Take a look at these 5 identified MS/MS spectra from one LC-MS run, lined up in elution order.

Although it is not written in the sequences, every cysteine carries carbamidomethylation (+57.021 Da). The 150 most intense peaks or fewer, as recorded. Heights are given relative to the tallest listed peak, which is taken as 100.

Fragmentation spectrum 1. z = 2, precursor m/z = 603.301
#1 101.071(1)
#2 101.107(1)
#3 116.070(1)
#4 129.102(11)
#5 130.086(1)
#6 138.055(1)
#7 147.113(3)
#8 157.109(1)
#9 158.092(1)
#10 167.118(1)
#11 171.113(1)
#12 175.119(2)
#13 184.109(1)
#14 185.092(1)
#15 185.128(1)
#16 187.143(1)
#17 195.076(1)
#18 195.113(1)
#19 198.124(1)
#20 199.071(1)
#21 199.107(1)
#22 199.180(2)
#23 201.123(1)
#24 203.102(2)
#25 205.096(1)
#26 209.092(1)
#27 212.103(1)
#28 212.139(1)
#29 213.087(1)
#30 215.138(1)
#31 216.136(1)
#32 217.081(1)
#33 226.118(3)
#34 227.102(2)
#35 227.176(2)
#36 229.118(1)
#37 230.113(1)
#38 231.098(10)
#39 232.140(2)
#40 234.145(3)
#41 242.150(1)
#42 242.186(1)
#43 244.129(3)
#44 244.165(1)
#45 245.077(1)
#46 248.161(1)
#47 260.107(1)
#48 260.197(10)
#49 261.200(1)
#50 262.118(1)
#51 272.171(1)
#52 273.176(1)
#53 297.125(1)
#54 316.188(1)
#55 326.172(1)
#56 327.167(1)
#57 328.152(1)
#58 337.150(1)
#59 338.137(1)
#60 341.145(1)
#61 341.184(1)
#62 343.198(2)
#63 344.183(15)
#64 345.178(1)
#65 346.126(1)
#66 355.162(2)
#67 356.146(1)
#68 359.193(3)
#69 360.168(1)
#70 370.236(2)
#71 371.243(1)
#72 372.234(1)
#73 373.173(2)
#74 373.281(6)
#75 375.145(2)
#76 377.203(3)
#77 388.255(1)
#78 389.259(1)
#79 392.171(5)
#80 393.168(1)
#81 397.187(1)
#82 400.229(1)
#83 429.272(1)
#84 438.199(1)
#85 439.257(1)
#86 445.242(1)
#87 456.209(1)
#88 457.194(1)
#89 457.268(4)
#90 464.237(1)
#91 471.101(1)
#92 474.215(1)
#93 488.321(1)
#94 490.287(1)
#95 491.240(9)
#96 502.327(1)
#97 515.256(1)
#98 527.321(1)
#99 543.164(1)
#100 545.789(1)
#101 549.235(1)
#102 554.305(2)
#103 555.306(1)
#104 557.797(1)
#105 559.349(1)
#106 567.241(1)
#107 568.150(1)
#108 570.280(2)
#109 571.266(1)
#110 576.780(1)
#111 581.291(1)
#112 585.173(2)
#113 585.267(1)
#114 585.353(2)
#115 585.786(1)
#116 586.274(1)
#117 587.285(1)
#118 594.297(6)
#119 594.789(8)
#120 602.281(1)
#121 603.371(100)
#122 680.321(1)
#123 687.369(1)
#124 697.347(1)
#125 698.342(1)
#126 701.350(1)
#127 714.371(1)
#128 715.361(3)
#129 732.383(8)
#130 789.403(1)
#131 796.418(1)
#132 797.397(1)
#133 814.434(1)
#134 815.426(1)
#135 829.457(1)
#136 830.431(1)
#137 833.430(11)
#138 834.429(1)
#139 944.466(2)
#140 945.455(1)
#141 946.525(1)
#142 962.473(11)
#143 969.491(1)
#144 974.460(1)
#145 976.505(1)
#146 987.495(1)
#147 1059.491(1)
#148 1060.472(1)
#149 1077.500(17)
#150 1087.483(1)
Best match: KDQ(deam)TQIVCGR
Est. probability: 99%
Alternative assignments: nothing close
Intensity explained: 37%; Bonds covered: 8 of 9; Species: Pisum sativum
Labelled peaks: Imm-Q 101.071, a1 101.107, y1-H2O 157.109, y1-NH3 158.092, y1 175.119, int Q(deam)T-CO 203.102, int TQ-H2O 212.103, int Q(deam)T-H2O 213.087, a2 216.136, int DQ(deam)-CO 217.081, b2-H2O 226.118, b2-NH3 227.102, int TQ 230.113, int Q(deam)T 231.098, y2 232.140, int QI 242.150, b2 244.129, int DQ(deam) 245.077, int VC 260.107, int TQI 343.198, a3 345.178, int DQ(deam)T 346.126, b3-H2O 355.162, b3-NH3 356.146, b3 373.173, y3-NH3 375.145, y3 392.171, b4-H2O 456.209, b4-NH3 457.194, b4 474.215, y4 491.240, parent-H2O 2+ 594.297, parent-NH3 2+ 594.789, a6 687.369, b6-H2O 697.347, b6-NH3 698.342, b6 715.361, y6 732.383, b7-H2O 796.418, b7-NH3 797.397, b7 814.434, y7-H2O 815.426, y7 833.430, y7 isotope 834.429, y8-H2O 944.466, y8-NH3 945.455, y8 962.473, b8 974.460, y9-H2O 1059.491, y9-NH3 1060.472, y9 1077.500

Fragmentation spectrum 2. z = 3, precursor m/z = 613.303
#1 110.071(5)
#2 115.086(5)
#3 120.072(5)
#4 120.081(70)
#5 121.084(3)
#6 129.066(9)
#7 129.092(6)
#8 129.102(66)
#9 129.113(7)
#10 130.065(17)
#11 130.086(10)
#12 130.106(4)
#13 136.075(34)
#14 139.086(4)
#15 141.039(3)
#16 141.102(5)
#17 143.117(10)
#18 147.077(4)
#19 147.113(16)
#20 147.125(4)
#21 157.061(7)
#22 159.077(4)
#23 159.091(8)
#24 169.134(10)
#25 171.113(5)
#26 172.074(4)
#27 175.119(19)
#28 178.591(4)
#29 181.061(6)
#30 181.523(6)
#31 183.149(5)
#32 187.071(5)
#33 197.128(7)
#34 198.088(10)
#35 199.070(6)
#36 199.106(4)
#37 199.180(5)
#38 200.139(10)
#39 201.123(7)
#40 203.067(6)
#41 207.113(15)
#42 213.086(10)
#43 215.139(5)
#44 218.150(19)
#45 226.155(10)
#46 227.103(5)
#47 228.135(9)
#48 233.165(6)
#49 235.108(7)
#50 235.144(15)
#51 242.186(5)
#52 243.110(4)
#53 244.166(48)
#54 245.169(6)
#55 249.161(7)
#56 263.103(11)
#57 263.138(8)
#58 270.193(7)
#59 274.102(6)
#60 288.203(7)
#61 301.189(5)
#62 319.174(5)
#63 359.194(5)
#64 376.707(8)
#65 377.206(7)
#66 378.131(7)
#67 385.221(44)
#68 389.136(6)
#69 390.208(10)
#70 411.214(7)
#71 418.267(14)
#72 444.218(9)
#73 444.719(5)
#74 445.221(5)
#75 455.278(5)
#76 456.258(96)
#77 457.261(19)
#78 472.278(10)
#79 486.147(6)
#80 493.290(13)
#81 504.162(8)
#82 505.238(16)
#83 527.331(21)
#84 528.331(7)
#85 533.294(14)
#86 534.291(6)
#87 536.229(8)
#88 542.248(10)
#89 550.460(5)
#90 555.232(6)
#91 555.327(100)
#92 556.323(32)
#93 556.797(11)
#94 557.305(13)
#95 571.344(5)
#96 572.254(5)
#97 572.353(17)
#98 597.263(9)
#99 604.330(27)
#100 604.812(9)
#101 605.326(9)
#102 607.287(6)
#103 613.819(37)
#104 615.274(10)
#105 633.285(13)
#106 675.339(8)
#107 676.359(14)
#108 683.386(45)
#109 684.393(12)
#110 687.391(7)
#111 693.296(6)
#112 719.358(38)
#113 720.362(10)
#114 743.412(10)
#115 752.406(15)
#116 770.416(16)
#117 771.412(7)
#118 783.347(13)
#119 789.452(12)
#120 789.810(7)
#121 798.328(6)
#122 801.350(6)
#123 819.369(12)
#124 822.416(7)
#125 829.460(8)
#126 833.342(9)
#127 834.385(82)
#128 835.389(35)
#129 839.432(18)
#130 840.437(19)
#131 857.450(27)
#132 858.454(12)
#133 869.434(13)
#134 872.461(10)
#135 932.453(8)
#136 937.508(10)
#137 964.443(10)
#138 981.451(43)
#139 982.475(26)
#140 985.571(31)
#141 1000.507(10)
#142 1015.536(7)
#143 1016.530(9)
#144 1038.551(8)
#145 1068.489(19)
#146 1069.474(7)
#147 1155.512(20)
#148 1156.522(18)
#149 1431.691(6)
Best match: RLN(deam)AVQSSFDDADSIAK
Est. probability: 99%
Alternative assignments: nothing close
Intensity explained: 55%; Bonds covered: 14 of 16; Species: Pisum sativum
Labelled peaks: Imm-F 120.081, Imm-F isotope 121.084, y1-H2O 129.102, a1 129.113, y1-NH3 130.086, int AV-CO 143.117, y1 147.113, int N(deam)A-CO 159.077, int AV 171.113, int N(deam)A 187.071, y2-H2O 200.139, y2-NH3 201.123, int DS 203.067, int SF-CO 207.113, y2 218.150, int VQ 228.135, int SF 235.108, int FD 263.103, b2 270.193, int ADS 274.102, b7-H2O 2+ 376.707, b7-H2O 2+ isotope 377.206, int FDD 378.131, b3 385.221, y4 418.267, b4 456.258, b4 isotope 457.261, a5 527.331, a5 isotope 528.331, y5 533.294, b5 555.327, y6 604.330, y12-H2O 2+ 633.285, b6 683.386, b6 isotope 684.393, y7 719.358, y7 isotope 720.362, b7-H2O 752.406, b7 770.416, b7 isotope 771.412, a8 829.460, y8 834.385, y8 isotope 835.389, b8-H2O 839.432, b8-H2O isotope 840.437, b8 857.450, b8 isotope 858.454, y9 981.451, y10 1068.489, y11 1155.512, y11 isotope 1156.522

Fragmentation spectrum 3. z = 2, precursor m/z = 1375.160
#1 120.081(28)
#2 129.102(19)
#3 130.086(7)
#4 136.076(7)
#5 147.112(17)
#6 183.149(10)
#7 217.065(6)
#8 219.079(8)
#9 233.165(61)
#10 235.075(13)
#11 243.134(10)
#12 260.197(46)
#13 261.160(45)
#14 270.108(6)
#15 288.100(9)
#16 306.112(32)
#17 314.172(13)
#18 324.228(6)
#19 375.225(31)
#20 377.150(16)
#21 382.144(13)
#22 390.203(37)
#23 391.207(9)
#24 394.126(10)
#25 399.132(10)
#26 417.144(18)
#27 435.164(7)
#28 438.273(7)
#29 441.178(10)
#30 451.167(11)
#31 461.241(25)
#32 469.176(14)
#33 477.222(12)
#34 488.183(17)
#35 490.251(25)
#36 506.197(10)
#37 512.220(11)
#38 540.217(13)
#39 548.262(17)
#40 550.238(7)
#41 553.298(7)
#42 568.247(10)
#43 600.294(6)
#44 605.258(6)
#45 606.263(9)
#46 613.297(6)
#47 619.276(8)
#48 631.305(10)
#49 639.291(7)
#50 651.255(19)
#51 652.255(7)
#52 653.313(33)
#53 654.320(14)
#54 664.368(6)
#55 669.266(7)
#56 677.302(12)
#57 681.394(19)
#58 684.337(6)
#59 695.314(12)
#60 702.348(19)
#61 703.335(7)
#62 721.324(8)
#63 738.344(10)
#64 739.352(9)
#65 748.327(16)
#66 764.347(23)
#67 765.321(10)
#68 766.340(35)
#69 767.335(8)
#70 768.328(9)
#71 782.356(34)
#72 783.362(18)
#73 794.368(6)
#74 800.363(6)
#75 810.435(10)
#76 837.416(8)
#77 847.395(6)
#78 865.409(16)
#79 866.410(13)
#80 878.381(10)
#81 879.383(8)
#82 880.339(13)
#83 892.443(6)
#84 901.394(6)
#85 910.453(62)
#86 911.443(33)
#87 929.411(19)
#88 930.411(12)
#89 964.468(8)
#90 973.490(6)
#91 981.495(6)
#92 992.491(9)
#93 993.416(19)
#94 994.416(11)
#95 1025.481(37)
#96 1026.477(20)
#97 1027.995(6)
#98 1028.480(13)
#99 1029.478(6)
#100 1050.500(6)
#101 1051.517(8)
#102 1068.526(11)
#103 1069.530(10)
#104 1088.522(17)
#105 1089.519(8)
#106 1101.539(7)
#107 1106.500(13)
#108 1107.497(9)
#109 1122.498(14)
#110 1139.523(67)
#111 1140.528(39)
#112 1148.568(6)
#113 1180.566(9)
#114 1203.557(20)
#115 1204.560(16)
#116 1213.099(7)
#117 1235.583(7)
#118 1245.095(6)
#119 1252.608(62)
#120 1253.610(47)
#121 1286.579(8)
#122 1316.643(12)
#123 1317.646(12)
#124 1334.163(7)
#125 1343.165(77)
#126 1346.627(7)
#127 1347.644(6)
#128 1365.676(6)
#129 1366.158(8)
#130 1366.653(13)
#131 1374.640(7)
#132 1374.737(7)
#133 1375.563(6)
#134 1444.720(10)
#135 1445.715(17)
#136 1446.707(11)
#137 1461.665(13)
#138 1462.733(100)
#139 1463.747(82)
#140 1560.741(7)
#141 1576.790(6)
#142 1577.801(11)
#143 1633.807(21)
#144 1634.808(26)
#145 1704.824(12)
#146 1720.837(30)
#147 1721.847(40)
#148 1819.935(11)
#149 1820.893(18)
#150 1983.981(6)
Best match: FLEASM(ox)AYVSGNPILNDKEYDDLK as its M+1 isotope
Est. probability: 98%
Alternative assignments: nothing close
Intensity explained: 66%; Bonds covered: 21 of 23; Species: Pisum sativum
Labelled peaks: Imm-F 120.081, y1-H2O 129.102, y1-NH3 130.086, Imm-Y 136.076, y1 147.112, int SM(ox)-H2O 217.065, int M(ox)A 219.079, a2 233.165, int SM(ox) 235.075, int LE 243.134, y2 260.197, b2 261.160, int ASM(ox)-H2O 288.100, int ASM(ox) 306.112, int LEA 314.172, int PIL 324.228, y3 375.225, int ASM(ox)A 377.150, int M(ox)AY 382.144, b3 390.203, b3 isotope 391.207, int YDD 394.126, int NPIL 438.273, b4 461.241, int SM(ox)AY 469.176, y4 490.251, int PILND 553.298, b6-CH4SO 631.305, y5 653.313, y5 isotope 654.320, b6-H2O 677.302, int PILNDK 681.394, b6 695.314, b7-CH4SO 702.348, b7-H2O 748.327, y6-H2O 764.347, y6-NH3 765.321, b7 766.340, y6 782.356, y6 isotope 783.362, b8-CH4SO 865.409, b8-CH4SO isotope 866.410, y7-H2O 892.443, y7 910.453, b8 929.411, b8 isotope 930.411, y8 1025.481, y8 isotope 1026.477, b9 1028.480, b9 isotope 1029.478, b10-CH4SO 1051.517, y9-NH3 1122.498, y9 1139.523, y9 isotope 1140.528, y10-NH3 1235.583, y10 1252.608, y10 isotope 1253.610, b12 1286.579, y11 1365.676, parent-NH3 2+ 1366.158, parent-NH3 2+ isotope 1366.653, y12-H2O 1444.720, y12-NH3 1445.715, y12-NH3 isotope 1446.707, y12 1462.733, y12 isotope 1463.747, y13 1576.790, y13 isotope 1577.801, y14 1633.807, y14 isotope 1634.808, y15 1720.837, y15 isotope 1721.847, y16 1819.935

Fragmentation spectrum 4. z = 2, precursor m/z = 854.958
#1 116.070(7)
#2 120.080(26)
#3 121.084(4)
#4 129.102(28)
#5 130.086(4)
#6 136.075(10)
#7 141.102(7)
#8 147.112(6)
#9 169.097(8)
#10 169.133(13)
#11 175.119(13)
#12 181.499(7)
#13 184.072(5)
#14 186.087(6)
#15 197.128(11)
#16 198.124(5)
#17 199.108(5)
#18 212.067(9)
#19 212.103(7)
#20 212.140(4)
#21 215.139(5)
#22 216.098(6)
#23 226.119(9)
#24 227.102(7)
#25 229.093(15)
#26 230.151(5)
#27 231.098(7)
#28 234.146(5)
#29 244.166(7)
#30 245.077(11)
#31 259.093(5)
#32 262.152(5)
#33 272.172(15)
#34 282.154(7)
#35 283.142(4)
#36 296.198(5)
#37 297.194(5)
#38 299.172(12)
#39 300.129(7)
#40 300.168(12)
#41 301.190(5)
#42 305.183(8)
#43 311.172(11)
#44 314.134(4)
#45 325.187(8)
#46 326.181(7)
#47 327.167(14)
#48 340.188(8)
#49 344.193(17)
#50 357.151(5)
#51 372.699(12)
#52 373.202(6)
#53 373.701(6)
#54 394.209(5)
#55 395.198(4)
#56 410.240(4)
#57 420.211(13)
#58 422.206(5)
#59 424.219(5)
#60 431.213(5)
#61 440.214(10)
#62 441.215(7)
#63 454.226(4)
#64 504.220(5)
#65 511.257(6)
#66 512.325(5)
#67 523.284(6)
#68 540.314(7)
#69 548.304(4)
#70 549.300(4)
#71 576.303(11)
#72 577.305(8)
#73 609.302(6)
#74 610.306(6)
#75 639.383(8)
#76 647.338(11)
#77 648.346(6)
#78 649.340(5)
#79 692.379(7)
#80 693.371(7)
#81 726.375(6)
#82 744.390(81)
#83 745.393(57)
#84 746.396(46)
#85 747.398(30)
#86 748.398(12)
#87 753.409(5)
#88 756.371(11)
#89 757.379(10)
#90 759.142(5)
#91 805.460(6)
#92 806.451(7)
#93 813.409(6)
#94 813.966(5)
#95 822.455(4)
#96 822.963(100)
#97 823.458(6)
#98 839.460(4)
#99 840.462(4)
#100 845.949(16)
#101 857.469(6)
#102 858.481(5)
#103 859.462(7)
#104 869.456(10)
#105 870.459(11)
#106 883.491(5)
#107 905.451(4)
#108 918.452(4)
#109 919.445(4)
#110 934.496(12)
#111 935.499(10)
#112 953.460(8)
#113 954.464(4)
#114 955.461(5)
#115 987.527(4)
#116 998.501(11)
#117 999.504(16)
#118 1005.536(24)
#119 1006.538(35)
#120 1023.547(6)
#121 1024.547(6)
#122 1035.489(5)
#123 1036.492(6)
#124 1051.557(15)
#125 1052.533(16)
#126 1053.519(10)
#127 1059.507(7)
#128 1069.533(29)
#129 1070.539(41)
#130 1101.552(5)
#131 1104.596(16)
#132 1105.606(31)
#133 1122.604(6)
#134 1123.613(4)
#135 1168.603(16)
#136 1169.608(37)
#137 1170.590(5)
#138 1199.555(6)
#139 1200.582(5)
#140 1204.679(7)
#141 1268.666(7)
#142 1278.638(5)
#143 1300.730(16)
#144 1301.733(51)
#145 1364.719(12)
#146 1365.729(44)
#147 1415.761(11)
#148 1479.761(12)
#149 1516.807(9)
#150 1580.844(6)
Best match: KTNPVVAEIFSLM(ox)SR as its M+1 isotope
Est. probability: 99%
Alternative assignments: nothing close
Intensity explained: 40%; Bonds covered: 10 of 14; Species: Pisum sativum
Labelled peaks: Imm-F 120.080, Imm-F isotope 121.084, y1 175.119, b2-H2O 212.140, b2 230.151, y2 262.152, b3-H2O 326.181, b3-NH3 327.167, b3 344.193, b4-NH3 424.219, b5-NH3 523.284, b5 540.314, y5 609.302, y5 isotope 610.306, b6 639.383, y6 756.371, y6 isotope 757.379, y7-CH4SO 805.460, parent-CH4SO 2+ 822.455, parent-CH4SO 2+ isotope 822.963, parent-CH4SO 2+ 2nd isotope 823.458, b8 839.460, b8 isotope 840.462, parent-NH3 2+ 845.949, y7 869.456, y7 isotope 870.459, y8-CH4SO 934.496, y8-CH4SO isotope 935.499, y8 998.501, y8 isotope 999.504, y9-CH4SO 1005.536, y9-CH4SO isotope 1006.538, y9 1069.533, y9 isotope 1070.539, y10 1168.603, y10 isotope 1169.608, y12-CH4SO 1300.730, y12-CH4SO isotope 1301.733, y12 1364.719, y12 isotope 1365.729

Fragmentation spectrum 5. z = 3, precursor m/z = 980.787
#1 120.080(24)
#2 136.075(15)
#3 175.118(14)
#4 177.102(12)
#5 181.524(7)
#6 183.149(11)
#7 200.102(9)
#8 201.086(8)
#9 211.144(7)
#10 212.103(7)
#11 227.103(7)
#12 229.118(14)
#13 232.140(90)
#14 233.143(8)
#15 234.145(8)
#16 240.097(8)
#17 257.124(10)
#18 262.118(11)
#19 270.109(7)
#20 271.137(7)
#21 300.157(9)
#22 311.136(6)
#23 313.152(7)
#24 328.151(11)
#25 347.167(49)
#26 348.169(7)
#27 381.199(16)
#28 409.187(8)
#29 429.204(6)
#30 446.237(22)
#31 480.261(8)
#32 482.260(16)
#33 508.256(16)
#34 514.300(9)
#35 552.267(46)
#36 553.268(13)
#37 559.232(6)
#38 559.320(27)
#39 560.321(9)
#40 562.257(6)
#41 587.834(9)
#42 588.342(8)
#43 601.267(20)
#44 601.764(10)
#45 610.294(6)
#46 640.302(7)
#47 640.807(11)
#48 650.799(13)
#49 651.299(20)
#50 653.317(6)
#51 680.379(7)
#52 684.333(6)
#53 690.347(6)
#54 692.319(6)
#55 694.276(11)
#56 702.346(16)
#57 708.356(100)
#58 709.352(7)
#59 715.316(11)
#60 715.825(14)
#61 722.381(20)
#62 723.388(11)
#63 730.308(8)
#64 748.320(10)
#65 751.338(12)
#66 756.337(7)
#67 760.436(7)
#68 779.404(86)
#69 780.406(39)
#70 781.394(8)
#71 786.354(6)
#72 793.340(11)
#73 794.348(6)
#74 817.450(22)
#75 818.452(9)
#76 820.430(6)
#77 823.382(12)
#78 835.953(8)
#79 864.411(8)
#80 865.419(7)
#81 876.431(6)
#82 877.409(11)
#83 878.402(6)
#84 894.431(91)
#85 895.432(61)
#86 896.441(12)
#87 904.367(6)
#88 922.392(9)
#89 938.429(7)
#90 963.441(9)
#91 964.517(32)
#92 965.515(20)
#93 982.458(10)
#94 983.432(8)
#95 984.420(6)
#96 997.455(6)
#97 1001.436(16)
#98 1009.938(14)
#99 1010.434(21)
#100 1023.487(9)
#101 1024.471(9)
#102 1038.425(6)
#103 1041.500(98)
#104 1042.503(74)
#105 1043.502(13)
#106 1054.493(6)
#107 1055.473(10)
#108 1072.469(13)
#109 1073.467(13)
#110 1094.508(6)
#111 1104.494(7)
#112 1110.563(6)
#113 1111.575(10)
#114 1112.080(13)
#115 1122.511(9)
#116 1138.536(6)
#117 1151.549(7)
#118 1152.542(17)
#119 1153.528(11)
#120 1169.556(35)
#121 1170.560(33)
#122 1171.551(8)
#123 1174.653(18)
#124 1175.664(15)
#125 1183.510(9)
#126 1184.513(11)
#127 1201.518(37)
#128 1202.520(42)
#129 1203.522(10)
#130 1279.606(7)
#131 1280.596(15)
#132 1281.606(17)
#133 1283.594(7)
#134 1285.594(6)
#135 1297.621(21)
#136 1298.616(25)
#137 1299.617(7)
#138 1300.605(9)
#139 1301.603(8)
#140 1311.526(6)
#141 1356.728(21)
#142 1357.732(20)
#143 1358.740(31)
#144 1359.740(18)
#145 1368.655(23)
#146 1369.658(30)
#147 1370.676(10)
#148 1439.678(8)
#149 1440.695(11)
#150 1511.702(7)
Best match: GFGFVTM(ox)SSAAEVEAAAQQFN(deam)GYLVDGR as its M+1 isotope
Est. probability: 90%
Alternative assignments: nothing close
Intensity explained: 57%; Bonds covered: 20 of 27; Species: Pisum sativum
Labelled peaks: Imm-F 120.080, Imm-Y 136.075, y1 175.118, a2 177.102, int AQ 200.102, int AE 201.086, int EV 229.118, y2 232.140, y2 isotope 233.143, int QQ 257.124, b3 262.118, int AAQ 271.137, int AEV 300.157, y3 347.167, y3 isotope 348.169, y7-H2O 2+ 381.199, b4 409.187, y4-NH3 429.204, y4 446.237, a5 480.261, b5 508.256, y5 559.320, y5 isotope 560.321, y11-H2O 2+ 640.302, y11-NH3 2+ 640.807, y6 722.381, y6 isotope 723.388, b7 756.337, y7 779.404, y7 isotope 780.406, y8-H2O 876.431, y8-NH3 877.409, y8 894.431, y8 isotope 895.432, y8 2nd isotope 896.441, b10-H2O 983.432, b10 1001.436, y9-H2O 1023.487, y9-NH3 1024.471, y9 1041.500, y9 isotope 1042.503, y9 2nd isotope 1043.502, b11 1072.469, b11 isotope 1073.467, y10-H2O 1151.549, y10-NH3 1152.542, y10 1169.556, y10 isotope 1170.560, b12-H2O 1183.510, b12-H2O isotope 1184.513, b12 1201.518, b12 isotope 1202.520, b12 2nd isotope 1203.522, y11-H2O 1279.606, y11-NH3 1280.596, y11-NH3 isotope 1281.606, y11 1297.621, y11 isotope 1298.616, y11 2nd isotope 1299.617, y12 1368.655, y12 isotope 1369.658, y13 1439.678

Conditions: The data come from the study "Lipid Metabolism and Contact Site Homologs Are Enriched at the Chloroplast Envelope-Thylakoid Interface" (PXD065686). Biological source: Lathyrus oleraceus. The sample: material: chloroplast membrane fraction; extract: sucrose gradient membrane fraction, in-gel tryptic digest. Enzymatic digestion was performed using trypsin. Measured on Orbitrap Eclipse.